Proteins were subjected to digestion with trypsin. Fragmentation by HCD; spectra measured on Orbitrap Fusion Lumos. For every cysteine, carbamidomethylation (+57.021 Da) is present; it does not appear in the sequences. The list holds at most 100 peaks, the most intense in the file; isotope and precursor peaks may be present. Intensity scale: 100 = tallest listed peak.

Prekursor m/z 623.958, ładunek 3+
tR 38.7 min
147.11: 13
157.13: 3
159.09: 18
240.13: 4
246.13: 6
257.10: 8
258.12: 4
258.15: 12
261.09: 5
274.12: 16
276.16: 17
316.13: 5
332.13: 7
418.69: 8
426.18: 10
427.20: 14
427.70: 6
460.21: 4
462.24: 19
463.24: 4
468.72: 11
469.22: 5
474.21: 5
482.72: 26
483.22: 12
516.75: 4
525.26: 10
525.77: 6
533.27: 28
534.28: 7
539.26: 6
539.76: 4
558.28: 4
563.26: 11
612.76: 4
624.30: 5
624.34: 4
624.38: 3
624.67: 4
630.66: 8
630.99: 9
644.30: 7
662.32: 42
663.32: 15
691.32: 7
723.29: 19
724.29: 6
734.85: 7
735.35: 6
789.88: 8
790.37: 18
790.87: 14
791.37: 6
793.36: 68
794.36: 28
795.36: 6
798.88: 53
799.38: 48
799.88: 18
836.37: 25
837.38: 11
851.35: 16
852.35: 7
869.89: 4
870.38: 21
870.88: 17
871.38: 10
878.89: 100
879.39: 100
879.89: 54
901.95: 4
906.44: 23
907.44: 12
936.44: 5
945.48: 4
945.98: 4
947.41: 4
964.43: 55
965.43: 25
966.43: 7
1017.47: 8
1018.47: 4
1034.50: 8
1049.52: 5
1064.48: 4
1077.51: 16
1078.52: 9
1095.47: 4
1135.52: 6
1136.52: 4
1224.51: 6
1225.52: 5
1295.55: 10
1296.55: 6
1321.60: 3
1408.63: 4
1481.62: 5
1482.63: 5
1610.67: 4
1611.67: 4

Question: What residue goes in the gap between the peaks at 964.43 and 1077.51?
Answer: The spacing of 113.08 matches leucine or isoleucine (L/I), whose residue mass is 113.08.

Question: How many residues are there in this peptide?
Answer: It contains 14 residues.

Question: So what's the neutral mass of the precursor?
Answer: It comes to 1868.852 Da, via (m/z − 1.00728) × 3.

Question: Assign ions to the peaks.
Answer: 147.11 = y1, 276.16 = y2, 462.24 = y3, 533.27 = y4, 662.32 = y5, 793.36 = y6, 906.44 = y7, 1034.50 = y8, 734.85 = y11^2, 798.88 = y12^2, 878.89 = y13^2, 274.12 = b2, 558.28 = b4, 836.37 = b6, 418.69 = b6^2, 964.43 = b7, 482.72 = b7^2, 1077.51 = b8, 539.26 = b8^2, 1408.63 = b11, 258.15 = y2-H2O, 644.30 = y5-H2O, 1017.47 = y8-NH3, 789.88 = y12-H2O^2, 790.37 = y12-NH3^2, 869.89 = y13-H2O^2, 870.38 = y13-NH3^2, 947.41 = b7-NH3, 474.21 = b7-NH3^2, 246.13 = a2, 936.44 = a7, 1049.52 = a8, 258.12 = int AW, 261.09 = int ME, 316.13 = int WE, 332.13 = int MEA, 563.26 = int QRYD, 159.09 = imm(W), 463.24 = y3 isotope, 483.22 = b7^2 isotope, 534.28 = y4 isotope, 539.76 = b8^2 isotope, 663.32 = y5 isotope, 735.35 = y11^2 isotope, 790.87 = y12-NH3^2 isotope, 791.37 = y12-NH3^2 2nd isotope, 794.36 = y6 isotope, 795.36 = y6 2nd isotope, 799.38 = y12^2 isotope, 799.88 = y12^2 2nd isotope, 837.38 = b6 isotope, 870.88 = y13-NH3^2 isotope, 871.38 = y13-NH3^2 2nd isotope, 879.39 = y13^2 isotope, 879.89 = y13^2 2nd isotope, 907.44 = y7 isotope, 965.43 = b7 isotope, 966.43 = b7 2nd isotope, 1018.47 = y8-NH3 isotope, 1078.52 = b8 isotope

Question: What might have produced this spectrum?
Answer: ICQRYDQLMEAWEK
Match confidence: 99%